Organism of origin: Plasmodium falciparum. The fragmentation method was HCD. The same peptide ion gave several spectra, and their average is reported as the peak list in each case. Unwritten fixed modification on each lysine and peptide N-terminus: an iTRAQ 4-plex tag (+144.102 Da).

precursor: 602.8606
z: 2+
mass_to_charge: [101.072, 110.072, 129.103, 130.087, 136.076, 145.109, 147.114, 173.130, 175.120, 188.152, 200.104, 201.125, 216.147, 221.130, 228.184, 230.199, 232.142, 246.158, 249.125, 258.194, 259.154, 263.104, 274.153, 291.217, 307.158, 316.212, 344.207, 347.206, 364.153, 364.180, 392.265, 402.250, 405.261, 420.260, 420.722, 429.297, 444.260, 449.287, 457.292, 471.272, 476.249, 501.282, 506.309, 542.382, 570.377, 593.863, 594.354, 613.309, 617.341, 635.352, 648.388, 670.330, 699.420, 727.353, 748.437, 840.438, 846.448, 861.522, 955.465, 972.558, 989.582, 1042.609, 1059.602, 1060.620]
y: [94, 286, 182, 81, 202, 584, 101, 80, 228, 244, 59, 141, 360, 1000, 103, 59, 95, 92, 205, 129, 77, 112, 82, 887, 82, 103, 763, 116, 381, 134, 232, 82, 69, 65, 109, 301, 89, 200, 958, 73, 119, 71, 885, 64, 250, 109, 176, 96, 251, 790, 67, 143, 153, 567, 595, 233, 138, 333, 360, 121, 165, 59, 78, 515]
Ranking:
1) AQLIEGGTK (confident, 99%)
Molecular formula: C47[13C]6H93N13[15N]2O16; Monoisotopic mass: 1203.7067 Da; Share of listed intensity explained: 55%; Bond coverage: 8 of 8; Residues whose order the peaks leave open: none
Fragment assignments: 291.217 y1, 392.265 y2, 449.287 y3, 506.309 y4, 635.352 y5, 748.437 y6, 861.522 y7, 989.582 y8, 216.147 b1, 344.207 b2, 457.292 b3, 570.377 b4, 699.420 b5, 617.341 y5-H2O, 972.558 y8-NH3, 188.152 a1, 316.212 a2, 429.297 a3, 542.382 a4, 593.863 parent-H2O^2, 594.354 parent-NH3^2, 101.072 immonium Q, 145.109 tag ion